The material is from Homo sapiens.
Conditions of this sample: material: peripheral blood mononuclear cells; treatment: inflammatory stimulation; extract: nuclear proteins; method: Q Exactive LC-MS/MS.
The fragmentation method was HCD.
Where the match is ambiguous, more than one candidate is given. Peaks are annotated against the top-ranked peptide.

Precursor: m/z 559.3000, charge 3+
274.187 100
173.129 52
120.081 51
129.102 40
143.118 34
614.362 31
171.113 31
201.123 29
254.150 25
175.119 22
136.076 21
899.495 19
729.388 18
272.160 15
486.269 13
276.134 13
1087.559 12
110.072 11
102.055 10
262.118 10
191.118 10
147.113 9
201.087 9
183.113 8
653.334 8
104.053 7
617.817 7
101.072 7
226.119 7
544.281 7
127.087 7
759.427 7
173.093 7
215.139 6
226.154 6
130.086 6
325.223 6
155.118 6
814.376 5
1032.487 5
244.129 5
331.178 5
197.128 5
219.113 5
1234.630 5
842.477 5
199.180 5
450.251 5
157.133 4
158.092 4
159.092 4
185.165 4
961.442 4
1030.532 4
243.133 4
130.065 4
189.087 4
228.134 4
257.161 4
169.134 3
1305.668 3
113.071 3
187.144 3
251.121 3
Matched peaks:
175.119  y1 +R
274.187  y2 +V
486.269  y4 +PD
614.362  y5 +K
729.388  y6 +D
842.477  y7 +I
899.495  y8 +G
450.251  y8²⁺
1030.532  y9 +M
1087.559  y10 +G
544.281  y10²⁺
1234.630  y11 +F
617.817  y11²⁺
1305.668  y12 +A
653.334  y12²⁺
171.113  b2 +VA
272.160  b3 +T
158.092  y1-NH3
257.161  y2-NH3
254.150  b3-H2O
143.118  a2
173.093  internal AT
173.129  internal TV-CO
183.113  internal TV-H2O
191.118  internal AF-CO
201.123  internal TV
219.113  internal AF
226.154  internal KP
244.129  internal DK
276.134  internal AFG
104.053  M immonium
120.081  F immonium
Best hit: VATVAFGMGIDKPDVR, 0.99
Molecular formula: C74H122N20O22S
Calculated monoisotopic mass: 1674.8763 Da
Error: +1.1 ppm
Backbone bonds with an ion: 13 of 15
From protein: ATP-dependent DNA helicase Q1 (RECQL, P46063)
Neutral mass: 1674.878 Da
Order not fixed by the main ion series: V1-A2, P13-D14